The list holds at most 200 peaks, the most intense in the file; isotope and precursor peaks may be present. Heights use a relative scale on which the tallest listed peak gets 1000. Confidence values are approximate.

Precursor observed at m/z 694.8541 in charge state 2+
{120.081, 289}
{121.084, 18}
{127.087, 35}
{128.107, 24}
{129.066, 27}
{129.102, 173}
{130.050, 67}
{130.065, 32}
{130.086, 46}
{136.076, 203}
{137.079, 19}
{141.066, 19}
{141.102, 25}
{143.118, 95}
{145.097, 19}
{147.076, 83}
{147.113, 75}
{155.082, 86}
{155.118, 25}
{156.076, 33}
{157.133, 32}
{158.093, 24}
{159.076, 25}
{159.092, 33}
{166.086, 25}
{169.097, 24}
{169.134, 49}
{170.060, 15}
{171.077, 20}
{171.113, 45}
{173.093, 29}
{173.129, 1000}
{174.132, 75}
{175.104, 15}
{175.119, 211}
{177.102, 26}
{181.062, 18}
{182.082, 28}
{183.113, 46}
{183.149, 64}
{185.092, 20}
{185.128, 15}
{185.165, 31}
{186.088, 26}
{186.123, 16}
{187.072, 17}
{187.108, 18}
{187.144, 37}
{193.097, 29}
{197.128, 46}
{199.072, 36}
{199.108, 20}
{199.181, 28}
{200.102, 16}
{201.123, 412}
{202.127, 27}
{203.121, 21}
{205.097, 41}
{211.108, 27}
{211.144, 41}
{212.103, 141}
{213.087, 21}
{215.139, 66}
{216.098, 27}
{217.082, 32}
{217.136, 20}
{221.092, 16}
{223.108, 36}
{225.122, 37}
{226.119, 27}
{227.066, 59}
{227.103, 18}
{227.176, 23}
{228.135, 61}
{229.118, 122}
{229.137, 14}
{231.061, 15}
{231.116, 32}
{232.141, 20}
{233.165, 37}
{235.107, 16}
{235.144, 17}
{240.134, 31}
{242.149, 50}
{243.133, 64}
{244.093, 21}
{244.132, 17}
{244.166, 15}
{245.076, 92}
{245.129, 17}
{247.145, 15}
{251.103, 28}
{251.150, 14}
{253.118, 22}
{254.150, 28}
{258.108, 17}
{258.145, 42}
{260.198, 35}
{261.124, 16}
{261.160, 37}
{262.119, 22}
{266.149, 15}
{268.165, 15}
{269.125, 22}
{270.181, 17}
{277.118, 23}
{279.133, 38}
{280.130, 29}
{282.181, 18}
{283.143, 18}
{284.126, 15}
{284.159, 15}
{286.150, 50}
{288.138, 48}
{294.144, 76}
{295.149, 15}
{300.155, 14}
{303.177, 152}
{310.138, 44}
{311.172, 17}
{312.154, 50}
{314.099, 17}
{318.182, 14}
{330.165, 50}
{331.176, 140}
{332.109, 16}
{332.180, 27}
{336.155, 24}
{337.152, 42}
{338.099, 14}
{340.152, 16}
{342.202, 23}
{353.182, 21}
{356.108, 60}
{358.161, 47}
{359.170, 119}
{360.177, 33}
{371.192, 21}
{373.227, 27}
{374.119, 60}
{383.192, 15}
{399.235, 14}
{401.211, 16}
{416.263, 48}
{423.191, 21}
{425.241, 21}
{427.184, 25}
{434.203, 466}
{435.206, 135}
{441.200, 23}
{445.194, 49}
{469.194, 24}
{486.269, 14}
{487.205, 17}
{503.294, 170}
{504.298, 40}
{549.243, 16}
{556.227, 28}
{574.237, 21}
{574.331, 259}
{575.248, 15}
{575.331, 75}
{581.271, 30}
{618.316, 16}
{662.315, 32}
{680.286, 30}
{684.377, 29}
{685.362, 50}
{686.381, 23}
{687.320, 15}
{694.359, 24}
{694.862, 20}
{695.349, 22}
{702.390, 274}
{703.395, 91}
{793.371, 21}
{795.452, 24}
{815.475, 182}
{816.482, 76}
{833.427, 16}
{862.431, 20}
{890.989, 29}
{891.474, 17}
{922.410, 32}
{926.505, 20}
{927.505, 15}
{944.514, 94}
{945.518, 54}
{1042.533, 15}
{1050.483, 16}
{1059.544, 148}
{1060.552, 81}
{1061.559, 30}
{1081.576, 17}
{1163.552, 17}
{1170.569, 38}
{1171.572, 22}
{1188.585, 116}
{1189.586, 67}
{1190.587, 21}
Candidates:
#1 SLEDELQASIQR	99%
Mass error: -0.5 ppm
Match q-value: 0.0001
Source protein: Sideroflexin-1 (Sfxn1, Q99JR1)
Location: 297-308
Peptide ends: one end was not made by the enzyme
Order taken from the database: S1-L2
Identified fragments:
141.066  internal AS-H2O
158.093  y1-NH3
159.076  internal AS
173.129  a2
174.132  a2 13C
175.119  y1
183.113  b2-H2O
200.102  internal QA
201.123  b2
202.127  b2 13C
215.139  internal LE-CO
217.082  internal ED-CO
225.122  internal LE-H2O
227.066  internal ED-H2O
242.149  internal LQ
243.133  internal LE
245.076  internal ED
286.150  y2-NH3
303.177  y2
312.154  b3-H2O
330.165  b3
340.152  internal LED-H2O
353.182  internal ELQ-H2O
356.108  internal EDE-H2O
358.161  internal LED
371.192  internal ELQ
374.119  internal EDE
399.235  y3-NH3
416.263  y3
427.184  b4-H2O
445.194  b4
486.269  y4-NH3
487.205  internal LEDE
503.294  y4
504.298  y4 13C
556.227  b5-H2O
574.237  b5
574.331  y5
575.331  y5 13C
684.377  y6-H2O
685.362  y6-NH3
687.320  b6
702.390  y6
703.395  y6 13C
815.475  y7
816.482  y7 13C
926.505  y8-H2O
927.505  y8-H2O 13C
944.514  y8
945.518  y8 13C
1059.544  y9
1060.552  y9 13C
1061.559  y9 13C2
1170.569  y10-H2O
1171.572  y10-H2O 13C
1188.585  y10
1189.586  y10 13C
1190.587  y10 13C2

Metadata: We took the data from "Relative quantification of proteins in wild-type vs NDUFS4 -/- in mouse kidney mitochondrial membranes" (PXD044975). The biological source of the sample is Mus musculus. The study examines how loss of complex I subunit NDUFS4, in a mouse model of Leigh syndrome, affects complex I structure, assembly and function. This dataset gives label-free relative quantification of proteins in kidney mitochondrial membranes from wild-type and ndufs4 knockout littermates, with repeated injections of one sample per genotype. Sample details: material: kidney mitochondrial membranes; genotype: Ndufs4 knockout (-/-); health: Leigh syndrome model; time: age 4-5 weeks. The digestion used trypsin. How were the spectra acquired? On Q Exactive HF, using HCD.